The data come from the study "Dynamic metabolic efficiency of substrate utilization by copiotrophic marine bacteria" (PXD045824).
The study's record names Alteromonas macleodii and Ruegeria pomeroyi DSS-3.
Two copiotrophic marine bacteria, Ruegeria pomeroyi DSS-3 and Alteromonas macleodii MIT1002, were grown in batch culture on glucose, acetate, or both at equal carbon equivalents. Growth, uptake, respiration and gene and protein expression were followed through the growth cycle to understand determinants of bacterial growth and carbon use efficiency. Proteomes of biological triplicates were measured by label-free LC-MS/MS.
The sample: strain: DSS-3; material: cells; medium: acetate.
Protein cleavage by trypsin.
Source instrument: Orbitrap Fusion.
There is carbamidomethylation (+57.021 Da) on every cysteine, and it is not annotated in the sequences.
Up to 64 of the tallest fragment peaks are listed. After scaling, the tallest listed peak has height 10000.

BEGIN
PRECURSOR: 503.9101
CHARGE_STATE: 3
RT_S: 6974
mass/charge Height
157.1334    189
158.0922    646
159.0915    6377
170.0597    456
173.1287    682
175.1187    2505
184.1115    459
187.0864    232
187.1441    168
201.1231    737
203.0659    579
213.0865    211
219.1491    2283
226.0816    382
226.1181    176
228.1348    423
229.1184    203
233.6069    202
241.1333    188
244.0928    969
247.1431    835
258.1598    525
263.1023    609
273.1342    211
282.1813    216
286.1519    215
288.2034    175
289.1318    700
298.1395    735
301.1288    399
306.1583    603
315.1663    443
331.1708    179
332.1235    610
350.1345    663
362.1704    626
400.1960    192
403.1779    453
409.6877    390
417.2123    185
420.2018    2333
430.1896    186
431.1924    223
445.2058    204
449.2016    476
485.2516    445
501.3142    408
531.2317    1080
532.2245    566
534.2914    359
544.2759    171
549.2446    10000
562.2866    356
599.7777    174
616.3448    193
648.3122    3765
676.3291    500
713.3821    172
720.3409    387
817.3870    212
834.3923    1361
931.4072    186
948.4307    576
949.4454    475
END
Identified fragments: 175.1187 -> y(1)+, 306.1583 -> y(2)+, 420.2018 -> y(3)+, 549.2446 -> y(4)+, 648.3122 -> y(5)+, 834.3923 -> y(6)+, 948.4307 -> y(7)+, 247.1431 -> b(2)+, 362.1704 -> b(3)+, 449.2016 -> b(4)+, 562.2866 -> b(5)+, 676.3291 -> b(6)+, 158.0922 -> y(1)-NH3+, 289.1318 -> y(2)-NH3+, 403.1779 -> y(3)-NH3+, 531.2317 -> y(4)-H2O+, 931.4072 -> y(7)-NH3+, 431.1924 -> b(4)-H2O+, 544.2759 -> b(5)-H2O+, 219.1491 -> a(2)+, 534.2914 -> a(5)+, 173.1287 -> internal-SL-CO, 201.1231 -> internal-SL, 203.0659 -> internal-DS, 226.0816 -> internal-EN-H2O, 228.1348 -> internal-LN, 229.1184 -> internal-VE, 244.0928 -> internal-EN, 258.1598 -> internal-WV-CO, 263.1023 -> internal-FD, 273.1342 -> internal-NW-CO, 286.1519 -> internal-WV, 301.1288 -> internal-NW, 315.1663 -> internal-SLN, 332.1235 -> internal-FDS-H2O, 350.1345 -> internal-FDS, 400.1960 -> internal-NWV, 430.1896 -> internal-DSLN, 159.0915 -> W immonium
Peptide matches:
1) VFDSLNWVENMR: 0.99
Modifications: none
Molecular formula: C67H100N18O20S
Cleavages seen: 10 of 11
Source protein: Pyruvate carboxylase (pyc, Q5LU87)
Position in protein: 645-656